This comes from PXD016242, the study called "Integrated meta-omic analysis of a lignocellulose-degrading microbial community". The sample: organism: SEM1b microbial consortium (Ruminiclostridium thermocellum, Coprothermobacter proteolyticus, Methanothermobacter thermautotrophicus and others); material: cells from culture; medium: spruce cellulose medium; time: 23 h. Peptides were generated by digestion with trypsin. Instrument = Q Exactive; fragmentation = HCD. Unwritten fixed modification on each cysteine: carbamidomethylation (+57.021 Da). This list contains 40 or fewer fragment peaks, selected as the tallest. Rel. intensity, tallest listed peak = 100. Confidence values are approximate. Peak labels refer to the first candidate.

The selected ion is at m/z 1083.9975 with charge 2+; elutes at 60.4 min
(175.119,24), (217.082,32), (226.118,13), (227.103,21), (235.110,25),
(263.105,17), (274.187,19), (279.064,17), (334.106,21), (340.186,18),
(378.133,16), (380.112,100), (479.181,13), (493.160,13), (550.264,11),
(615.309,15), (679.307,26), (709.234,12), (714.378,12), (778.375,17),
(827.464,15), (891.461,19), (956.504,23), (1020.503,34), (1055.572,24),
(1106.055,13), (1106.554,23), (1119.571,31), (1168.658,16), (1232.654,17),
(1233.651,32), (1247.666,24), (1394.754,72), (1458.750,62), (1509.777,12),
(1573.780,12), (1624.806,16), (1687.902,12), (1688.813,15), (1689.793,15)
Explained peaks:
175.12 y1 +R
274.19 y2 +V
550.26 y4 +M(+15.99)E
679.31 y5 +E
778.38 y6 +V
891.46 y7 +L
1020.50 y8 +E
334.11 b3 +ADM(+15.99)
615.31 y5-CH4SO
714.38 y6-CH4SO
827.46 y7-CH4SO
956.50 y8-CH4SO
Possible identities:
#1 ADM(+15.99)VDDEELIELVEM(+15.99)EVR (confidence 90%)
Modified residues: oxidation on M3 and oxidation on M15
Formula: C89H147N21O37S2
Monoisotopic mass: 2165.9708 Da
Error: +4.4 ppm
Cleavages seen: 8 of 17
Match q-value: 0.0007